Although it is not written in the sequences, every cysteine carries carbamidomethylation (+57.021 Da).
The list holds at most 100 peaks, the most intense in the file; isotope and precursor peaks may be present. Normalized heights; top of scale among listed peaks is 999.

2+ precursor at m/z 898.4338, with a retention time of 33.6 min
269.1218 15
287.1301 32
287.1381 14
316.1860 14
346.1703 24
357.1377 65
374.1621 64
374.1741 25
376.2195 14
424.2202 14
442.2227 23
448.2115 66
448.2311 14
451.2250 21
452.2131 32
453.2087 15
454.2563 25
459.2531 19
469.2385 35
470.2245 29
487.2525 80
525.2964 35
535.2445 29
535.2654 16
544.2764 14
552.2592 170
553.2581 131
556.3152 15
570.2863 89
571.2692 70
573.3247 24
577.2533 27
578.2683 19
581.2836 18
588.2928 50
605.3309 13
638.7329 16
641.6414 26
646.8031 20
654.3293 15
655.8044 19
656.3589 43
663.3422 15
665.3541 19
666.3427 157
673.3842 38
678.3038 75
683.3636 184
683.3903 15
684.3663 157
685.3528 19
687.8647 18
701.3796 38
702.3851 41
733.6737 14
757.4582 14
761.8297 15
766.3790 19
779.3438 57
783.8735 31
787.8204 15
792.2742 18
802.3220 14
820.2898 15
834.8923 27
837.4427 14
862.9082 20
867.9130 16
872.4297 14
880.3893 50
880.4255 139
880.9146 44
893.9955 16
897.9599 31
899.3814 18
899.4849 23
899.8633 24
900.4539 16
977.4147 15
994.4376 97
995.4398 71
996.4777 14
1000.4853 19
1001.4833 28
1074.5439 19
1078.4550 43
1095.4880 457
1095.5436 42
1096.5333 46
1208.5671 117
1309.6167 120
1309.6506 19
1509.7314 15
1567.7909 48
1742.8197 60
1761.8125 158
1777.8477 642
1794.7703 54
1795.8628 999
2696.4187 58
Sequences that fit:
- QTGSLTITNTTTEDTGR [99%]
Formula: C71H122N22O32
Precursor error: -3.6 ppm
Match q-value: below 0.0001
Precursor neutral mass: 1794.853 Da
Peak annotations: b3-H2O = 269.1218; b3 = 287.1381; int TIT = 316.1860; a4 = 346.1703; b4-NH3 = 357.1377; b4 = 374.1621; y4 = 448.2115; a5 = 459.2531; b5-H2O = 469.2385; b5-NH3 = 470.2245; b5 = 487.2525; b6-H2O = 570.2863; b6-NH3 = 571.2692; y5 = 577.2533; b6 = 588.2928; y12-NH3++ = 646.8031; a7 = 673.3842; y6 = 678.3038; b7-H2O = 683.3636; b7-H2O isotope = 684.3663; b7 = 701.3796; y7 = 779.3438; y15++ = 783.8735; y8 = 880.3893; y9-NH3 = 977.4147; y9 = 994.4376; y9 isotope = 995.4398; b10-NH3 = 1000.4853; y10-NH3 = 1078.4550; y10 = 1095.4880; y11 = 1208.5671; y12 = 1309.6167; y14 = 1509.7314; prec = 1795.8628

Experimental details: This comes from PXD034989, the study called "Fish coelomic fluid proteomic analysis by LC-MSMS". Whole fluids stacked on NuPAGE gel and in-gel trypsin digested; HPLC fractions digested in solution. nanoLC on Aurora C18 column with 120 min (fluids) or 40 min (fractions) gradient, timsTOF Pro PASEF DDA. Enzyme: trypsin. Instrument = timsTOF Pro.